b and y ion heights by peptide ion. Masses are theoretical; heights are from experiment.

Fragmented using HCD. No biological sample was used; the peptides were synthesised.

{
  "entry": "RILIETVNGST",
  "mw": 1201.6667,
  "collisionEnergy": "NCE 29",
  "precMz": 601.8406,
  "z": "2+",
  "mz": [120.0655, 207.0975, 264.1190, 270.1924, 363.7291, 378.1619, 383.2765, 413.2633, 470.2847, 477.2303, 496.3606, 498.7955, 542.3115, 578.2780, 625.4032, 707.3206, 726.4509, 825.5193, 939.5622, 996.5837, 1083.6157],
  "ab": [42, 28, 5, 6, 9, 14, 20, 8, 7, 3, 48, 70, 3, 3, 54, 2, 63, 100, 55, 58, 14],
  "ion": ["y1", "y2", "y3", "b2", "b6 2+", "y4", "b3", "b7 2+", "b8 2+", "y5", "b4", "b9 2+", "b10 2+", "y6", "b5", "y7", "b6", "b7", "b8", "b9", "b10"]
}

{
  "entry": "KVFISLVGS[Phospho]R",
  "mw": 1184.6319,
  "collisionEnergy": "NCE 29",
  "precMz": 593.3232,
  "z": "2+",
  "mz": [175.1190, 228.1707, 375.2391, 488.3231, 575.3552, 611.2913, 688.4392, 698.3233, 787.5076, 958.4758, 1057.5442],
  "ab": [44, 74, 33, 44, 15, 11, 19, 48, 22, 100, 33],
  "ion": ["y1", "b2", "b3", "b4", "b5", "y5", "b6", "y6", "b7", "y8", "y9"]
}

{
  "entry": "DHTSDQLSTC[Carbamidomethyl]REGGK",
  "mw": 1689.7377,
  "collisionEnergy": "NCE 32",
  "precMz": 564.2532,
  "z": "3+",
  "mz": [147.1128, 204.1343, 253.0931, 261.1557, 342.6328, 354.1408, 390.1983, 399.1748, 404.1925, 441.1729, 447.7085, 504.2506, 556.1998, 568.2798, 573.2300, 625.7933, 651.2806, 669.3093, 684.2584, 706.3301, 715.8019, 719.8332, 772.8234, 797.3424, 807.3777, 884.3745, 894.4098, 1007.4938],
  "ab": [7, 5, 89, 10, 5, 13, 3, 2, 8, 4, 18, 6, 15, 16, 13, 12, 1, 37, 39, 18, 4, 100, 10, 8, 36, 2, 69, 15],
  "ion": ["y1", "y2", "b2", "y3", "b6 2+", "b3", "y4", "b7 2+", "y7 2+", "b4", "y8 2+", "y9 2+", "b5", "y10 2+", "b10 2+", "y11 2+", "b11 2+", "y12 2+", "b6", "y6", "b12 2+", "y13 2+", "b14 2+", "b7", "y7", "b8", "y8", "y9"]
}

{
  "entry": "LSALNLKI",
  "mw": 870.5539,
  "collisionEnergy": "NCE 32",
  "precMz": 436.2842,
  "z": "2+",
  "mz": [132.1019, 201.1234, 260.1969, 272.1605, 373.2809, 385.2445, 487.3239, 499.2875, 600.4079, 612.3715, 671.4450, 740.4665, 758.4771],
  "ab": [16, 43, 60, 13, 20, 2, 30, 36, 23, 2, 53, 9, 100],
  "ion": ["y1", "b2", "y2", "b3", "y3", "b4", "y4", "b5", "y5", "b6", "y6", "b7", "y7"]
}

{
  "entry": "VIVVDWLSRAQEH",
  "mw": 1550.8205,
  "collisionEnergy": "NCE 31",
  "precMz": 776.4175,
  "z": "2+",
  "mz": [156.0768, 213.1598, 285.1194, 312.2282, 411.2966, 413.1779, 484.2150, 513.7594, 526.3235, 571.2729, 620.8071, 640.3162, 670.3413, 712.4028, 726.8834, 727.3482, 825.4869, 840.4323, 1026.5116, 1068.6200, 1139.6571, 1141.5385, 1240.6069, 1267.7157, 1339.6753, 1396.7583],
  "ab": [91, 100, 20, 58, 5, 3, 7, 13, 8, 8, 22, 8, 52, 4, 11, 40, 4, 28, 45, 8, 6, 55, 46, 13, 31, 28],
  "ion": ["y1", "b2", "y2", "b3", "b4", "y3", "y4", "y8 2+", "b5", "y9 2+", "y10 2+", "y5", "y11 2+", "b6", "y12 2+", "y6", "b7", "y7", "y8", "b9", "b10", "y9", "y10", "b11", "y11", "b12"]
}

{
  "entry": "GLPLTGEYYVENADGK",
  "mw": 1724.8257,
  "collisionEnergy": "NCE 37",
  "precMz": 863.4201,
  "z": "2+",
  "mz": [147.1128, 171.1128, 204.1343, 268.1656, 319.1612, 381.2496, 390.1983, 482.2973, 504.2412, 594.2644, 633.2839, 732.3522, 778.3674, 895.4156, 1058.4789, 1187.5215, 1244.5430, 1345.5907, 1458.6747],
  "ab": [19, 16, 100, 64, 62, 3, 48, 3, 90, 2, 97, 66, 8, 53, 34, 8, 26, 38, 7],
  "ion": ["y1", "b2", "y2", "b3", "y3", "b4", "y4", "b5", "y5", "y10 2+", "y6", "y7", "y14 2+", "y8", "y9", "y10", "y11", "y12", "y13"]
}

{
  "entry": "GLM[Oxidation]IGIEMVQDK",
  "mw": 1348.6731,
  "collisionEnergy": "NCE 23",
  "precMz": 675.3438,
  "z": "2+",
  "mz": [147.1128, 171.1128, 262.1397, 318.1482, 390.1983, 431.2323, 488.2537, 489.2667, 590.2910, 601.3378, 620.3073, 730.3804, 749.3498, 861.4209, 862.4339, 919.4553, 960.4893, 1032.5394, 1179.5748, 1203.5748],
  "ab": [6, 5, 9, 67, 13, 16, 13, 11, 64, 12, 14, 6, 34, 5, 20, 100, 5, 50, 7, 4],
  "ion": ["y1", "b2", "y2", "b3", "y3", "b4", "b5", "y4", "y10 2+", "b6", "y5", "b7", "y6", "b8", "y7", "y8", "b9", "y9", "y10", "b11"]
}

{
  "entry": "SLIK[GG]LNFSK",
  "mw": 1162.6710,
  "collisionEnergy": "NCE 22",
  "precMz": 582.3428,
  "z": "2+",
  "mz": [147.1128, 201.1234, 234.1448, 314.2074, 381.2133, 425.7427, 482.2847, 495.2562, 538.8268, 556.3453, 608.3402, 669.4294, 783.4723, 850.4781, 930.5407, 963.5622, 1017.5728],
  "ab": [8, 47, 14, 22, 10, 5, 100, 29, 6, 21, 42, 14, 8, 72, 11, 46, 6],
  "ion": ["y1", "b2", "y2", "b3", "y3", "y6 2+", "y7 2+", "y4", "y8 2+", "b4", "y5", "b5", "b6", "y6", "b7", "y7", "b8"]
}

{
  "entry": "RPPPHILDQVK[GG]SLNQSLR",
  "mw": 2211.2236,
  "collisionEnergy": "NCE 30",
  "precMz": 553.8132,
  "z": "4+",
  "mz": [175.1190, 176.1106, 224.6370, 254.1611, 271.1694, 288.2030, 293.1664, 309.1719, 349.7085, 351.2139, 365.7140, 375.2350, 385.2207, 406.2505, 409.2299, 448.2667, 463.7640, 465.9334, 467.9197, 494.9440, 503.2936, 527.7933, 530.2989, 532.6387, 577.3275, 579.8331, 585.3256, 617.3365, 642.3499, 698.4097, 701.3759, 730.4206, 741.9124, 757.9179, 798.4545, 811.4937, 814.4600, 817.4526, 926.5207, 1054.5792, 1059.5906, 1153.6477],
  "ab": [16, 4, 4, 20, 2, 8, 84, 2, 45, 5, 4, 36, 2, 14, 2, 8, 44, 5, 16, 4, 46, 100, 16, 4, 63, 8, 60, 96, 4, 24, 28, 38, 8, 16, 5, 5, 5, 97, 9, 7, 17, 6],
  "ion": ["y1", "b3 2+", "b4 2+", "b2", "b7 3+", "y2", "b5 2+", "y5 2+", "b6 2+", "b3", "y6 2+", "y3", "b10 3+", "b7 2+", "y7 2+", "b4", "b8 2+", "b11 3+", "y11 3+", "b12 3+", "y4", "b9 2+", "y8 2+", "b13 3+", "b10 2+", "y9 2+", "b5", "y5", "b16 3+", "b6", "y11 2+", "y6", "b12 2+", "y12 2+", "b13 2+", "b7", "y13 2+", "y7", "b8", "b9", "y8", "b10"]
}

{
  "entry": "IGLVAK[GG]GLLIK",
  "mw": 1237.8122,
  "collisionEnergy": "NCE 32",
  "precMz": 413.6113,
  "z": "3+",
  "mz": [147.1128, 171.1128, 260.1969, 284.1969, 373.2809, 383.2653, 393.2658, 428.7844, 454.3024, 478.3186, 486.3650, 534.8606, 543.3865, 696.4403, 753.4617, 785.5244, 856.5615, 866.5458, 955.6299, 979.6299],
  "ab": [67, 75, 43, 72, 33, 8, 10, 21, 5, 14, 11, 10, 100, 12, 4, 45, 90, 7, 32, 3],
  "ion": ["y1", "b2", "y2", "b3", "y3", "b4", "y6 2+", "y7 2+", "b5", "y8 2+", "y4", "y9 2+", "y5", "b6", "b7", "y6", "y7", "b8", "y8", "b9"]
}